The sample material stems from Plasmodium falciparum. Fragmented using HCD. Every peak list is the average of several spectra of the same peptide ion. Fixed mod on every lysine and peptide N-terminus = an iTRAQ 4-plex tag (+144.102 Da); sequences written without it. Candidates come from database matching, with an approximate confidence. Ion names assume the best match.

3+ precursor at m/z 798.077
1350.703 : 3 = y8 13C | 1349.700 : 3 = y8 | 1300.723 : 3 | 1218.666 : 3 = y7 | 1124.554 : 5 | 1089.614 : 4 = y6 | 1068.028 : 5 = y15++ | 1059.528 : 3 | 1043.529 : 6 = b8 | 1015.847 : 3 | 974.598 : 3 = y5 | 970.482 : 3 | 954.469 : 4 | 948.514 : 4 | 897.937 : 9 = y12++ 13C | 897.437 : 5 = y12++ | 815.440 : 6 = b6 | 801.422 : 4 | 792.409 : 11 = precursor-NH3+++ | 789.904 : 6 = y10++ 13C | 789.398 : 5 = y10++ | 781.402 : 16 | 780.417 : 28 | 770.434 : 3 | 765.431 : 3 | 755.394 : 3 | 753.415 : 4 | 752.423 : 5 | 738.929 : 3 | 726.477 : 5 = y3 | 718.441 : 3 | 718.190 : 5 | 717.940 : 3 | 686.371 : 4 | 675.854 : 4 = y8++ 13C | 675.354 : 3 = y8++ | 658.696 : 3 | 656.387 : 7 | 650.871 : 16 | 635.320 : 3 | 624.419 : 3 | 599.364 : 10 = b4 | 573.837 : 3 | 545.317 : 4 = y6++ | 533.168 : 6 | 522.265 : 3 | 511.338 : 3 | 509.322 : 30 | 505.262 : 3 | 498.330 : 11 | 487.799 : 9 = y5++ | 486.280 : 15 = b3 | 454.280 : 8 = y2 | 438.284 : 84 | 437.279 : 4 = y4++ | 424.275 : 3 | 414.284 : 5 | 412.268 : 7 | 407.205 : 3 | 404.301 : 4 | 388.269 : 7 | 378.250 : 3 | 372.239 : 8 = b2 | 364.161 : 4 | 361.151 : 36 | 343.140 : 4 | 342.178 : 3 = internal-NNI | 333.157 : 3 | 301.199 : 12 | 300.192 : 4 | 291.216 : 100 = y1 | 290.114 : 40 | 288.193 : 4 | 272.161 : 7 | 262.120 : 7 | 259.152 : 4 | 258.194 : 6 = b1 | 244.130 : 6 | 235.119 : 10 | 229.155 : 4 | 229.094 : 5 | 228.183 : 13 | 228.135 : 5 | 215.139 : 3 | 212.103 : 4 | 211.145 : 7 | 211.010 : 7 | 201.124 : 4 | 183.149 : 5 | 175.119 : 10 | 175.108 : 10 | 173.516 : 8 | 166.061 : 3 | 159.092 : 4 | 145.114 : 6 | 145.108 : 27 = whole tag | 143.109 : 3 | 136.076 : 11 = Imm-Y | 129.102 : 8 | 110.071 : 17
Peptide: LNNITDNNMEDTFKYK
Posterior probability: 99%
Chemical formula: C96[13C]9H166N25[15N]3O33S | Share of listed intensity explained: 33% | Bonds covered: 13 of 15